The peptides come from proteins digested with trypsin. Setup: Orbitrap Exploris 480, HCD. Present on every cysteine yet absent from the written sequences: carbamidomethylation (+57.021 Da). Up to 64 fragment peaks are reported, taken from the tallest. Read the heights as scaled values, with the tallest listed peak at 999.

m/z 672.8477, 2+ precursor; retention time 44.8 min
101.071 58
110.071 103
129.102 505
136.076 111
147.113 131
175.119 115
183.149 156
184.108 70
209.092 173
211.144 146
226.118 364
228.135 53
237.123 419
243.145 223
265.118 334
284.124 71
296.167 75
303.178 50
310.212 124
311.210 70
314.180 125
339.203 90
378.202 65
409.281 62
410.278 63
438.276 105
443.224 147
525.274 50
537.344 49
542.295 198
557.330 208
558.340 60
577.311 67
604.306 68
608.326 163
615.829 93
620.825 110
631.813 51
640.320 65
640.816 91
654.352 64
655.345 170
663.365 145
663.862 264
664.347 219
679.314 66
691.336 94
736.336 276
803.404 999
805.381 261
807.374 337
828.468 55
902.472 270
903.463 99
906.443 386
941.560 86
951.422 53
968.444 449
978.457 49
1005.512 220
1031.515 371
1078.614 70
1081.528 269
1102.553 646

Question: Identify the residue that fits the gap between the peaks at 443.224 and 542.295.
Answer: Here the gap is 99.071, a match for valine (V) with its residue mass of 99.068.

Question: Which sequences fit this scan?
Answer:
  NKAEVPEGTFPR - confident

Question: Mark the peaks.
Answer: 175.12 [y1] | 226.12 [b2-NH3] | 243.15 [b2] | 284.12 [internal PEG] | 314.18 [b3] | 443.22 [b4] | 542.30 [b5] | 577.31 [y5] | 615.83 [y11²⁺] | 803.40 [y7] | 902.47 [y8] | 1031.52 [y9] | 1102.55 [y10]
Apparently also in the isolation window: TYIYNSATEQR, charge 2, m/z 673.32; its peaks: 265.12 [b2] | 303.18 [y2] | 378.20 [b3] | 604.31 [y5] | 691.34 [y6] | 805.38 [y7] | 968.44 [y8] | 1081.53 [y9]